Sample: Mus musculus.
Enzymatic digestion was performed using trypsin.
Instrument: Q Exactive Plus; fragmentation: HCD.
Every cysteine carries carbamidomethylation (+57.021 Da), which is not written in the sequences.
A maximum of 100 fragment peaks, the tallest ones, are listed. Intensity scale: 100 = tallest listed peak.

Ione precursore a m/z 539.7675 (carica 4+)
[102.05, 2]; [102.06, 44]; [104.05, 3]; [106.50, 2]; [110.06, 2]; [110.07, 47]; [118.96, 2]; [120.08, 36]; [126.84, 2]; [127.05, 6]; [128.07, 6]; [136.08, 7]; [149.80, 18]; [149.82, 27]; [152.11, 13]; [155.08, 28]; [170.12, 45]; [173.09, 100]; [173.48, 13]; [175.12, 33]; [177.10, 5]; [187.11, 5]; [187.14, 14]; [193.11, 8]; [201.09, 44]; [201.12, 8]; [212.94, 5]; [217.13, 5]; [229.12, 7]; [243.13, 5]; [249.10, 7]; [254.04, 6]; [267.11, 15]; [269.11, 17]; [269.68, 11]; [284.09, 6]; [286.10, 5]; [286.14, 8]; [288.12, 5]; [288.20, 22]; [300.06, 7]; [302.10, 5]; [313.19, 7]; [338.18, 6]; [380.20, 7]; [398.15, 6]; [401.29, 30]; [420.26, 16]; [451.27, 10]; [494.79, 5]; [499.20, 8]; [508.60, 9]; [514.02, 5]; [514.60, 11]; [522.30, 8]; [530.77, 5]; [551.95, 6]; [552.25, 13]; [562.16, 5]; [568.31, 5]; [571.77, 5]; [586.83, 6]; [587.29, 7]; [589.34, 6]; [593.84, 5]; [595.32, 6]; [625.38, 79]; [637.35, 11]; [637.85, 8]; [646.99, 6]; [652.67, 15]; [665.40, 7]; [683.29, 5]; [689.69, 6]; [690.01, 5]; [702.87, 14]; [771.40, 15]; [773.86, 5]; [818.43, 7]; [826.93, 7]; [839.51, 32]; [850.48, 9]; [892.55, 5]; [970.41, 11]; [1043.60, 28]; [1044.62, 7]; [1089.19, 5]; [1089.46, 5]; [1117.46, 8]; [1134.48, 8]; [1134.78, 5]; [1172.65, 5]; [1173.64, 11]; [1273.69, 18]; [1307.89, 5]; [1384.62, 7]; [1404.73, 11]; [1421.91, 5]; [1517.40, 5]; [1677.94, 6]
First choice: AEGDIEHMTEGFK[hydroxyisobutyryl]SHLIR 90%
Mods: hydroxyisobutyrylation on K13 | Precursor mass error: +1.9 ppm | Source protein: Ataxin-10 (Atxn10, P28658) | Precursor neutral mass: 2155.041 Da | Residues whose order the peaks leave open: A1-E2, G3-D4, I5-E6, G11-F12
Annotated peaks:
102.06: imm E
104.05: imm M
110.07: imm H
120.08: imm F
173.09: a2+
175.12: y1+
201.09: b2+
201.12: internal DI-CO
229.12: internal DI
243.13: internal IE
249.10: internal EH-H2O
267.11: internal EH
269.11: internal HM
269.68: y4++
284.09: internal EGD-H2O
286.14: internal GDI
288.12: internal TEG
288.20: y2+
302.10: internal EGD
313.19: y5++
338.18: internal SHL
380.20: internal IEH
398.15: internal EHM
401.29: y3+
420.26: y6++
451.27: internal SHLI
499.20: internal EHMT
514.60: y12+++
522.30: y8++
595.32: y14+++
625.38: y5+
637.35: y10++
652.67: y16+++
702.87: y11++
771.40: y12++
839.51: y6+
1043.60: y8+
1172.65: y9+
1273.69: y10+
1404.73: y11+